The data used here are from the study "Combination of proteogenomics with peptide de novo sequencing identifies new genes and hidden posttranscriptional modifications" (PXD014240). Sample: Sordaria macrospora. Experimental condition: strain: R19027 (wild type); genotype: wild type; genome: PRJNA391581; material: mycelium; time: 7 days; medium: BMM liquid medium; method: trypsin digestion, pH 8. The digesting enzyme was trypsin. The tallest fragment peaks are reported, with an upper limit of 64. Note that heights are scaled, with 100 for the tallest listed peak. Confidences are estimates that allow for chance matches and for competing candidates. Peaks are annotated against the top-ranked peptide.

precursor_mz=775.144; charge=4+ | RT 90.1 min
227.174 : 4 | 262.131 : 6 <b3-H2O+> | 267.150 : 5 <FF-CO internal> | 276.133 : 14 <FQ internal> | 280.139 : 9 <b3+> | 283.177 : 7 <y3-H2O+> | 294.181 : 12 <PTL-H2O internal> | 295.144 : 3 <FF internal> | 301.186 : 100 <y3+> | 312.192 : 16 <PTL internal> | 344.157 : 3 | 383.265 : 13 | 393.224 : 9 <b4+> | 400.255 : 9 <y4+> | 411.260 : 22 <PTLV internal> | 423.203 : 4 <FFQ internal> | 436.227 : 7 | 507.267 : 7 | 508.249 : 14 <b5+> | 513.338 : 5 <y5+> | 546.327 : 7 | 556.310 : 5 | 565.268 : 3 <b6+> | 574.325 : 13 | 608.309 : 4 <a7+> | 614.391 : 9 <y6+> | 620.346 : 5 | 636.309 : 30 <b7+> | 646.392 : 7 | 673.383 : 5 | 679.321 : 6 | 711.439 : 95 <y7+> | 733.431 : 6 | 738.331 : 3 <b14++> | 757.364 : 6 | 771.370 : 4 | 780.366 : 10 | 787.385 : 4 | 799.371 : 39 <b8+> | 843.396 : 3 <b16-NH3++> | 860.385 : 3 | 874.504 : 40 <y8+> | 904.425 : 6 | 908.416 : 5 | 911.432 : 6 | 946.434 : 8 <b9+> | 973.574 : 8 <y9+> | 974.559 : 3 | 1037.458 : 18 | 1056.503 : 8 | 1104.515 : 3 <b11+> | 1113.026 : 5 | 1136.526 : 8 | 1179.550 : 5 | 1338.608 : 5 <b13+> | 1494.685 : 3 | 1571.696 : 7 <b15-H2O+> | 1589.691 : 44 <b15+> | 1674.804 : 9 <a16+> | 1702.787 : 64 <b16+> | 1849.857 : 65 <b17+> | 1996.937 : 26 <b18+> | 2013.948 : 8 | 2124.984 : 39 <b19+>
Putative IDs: {"HAAIDGAYFGTSFHNIFFQVYPTLVPGK": "very strong, 99%"}
Bond coverage: 21 of 27 | Taxon: Sordaria macrospora | Residues whose order the peaks leave open: H1-A3, G10-T11, S12-F13, P26-K28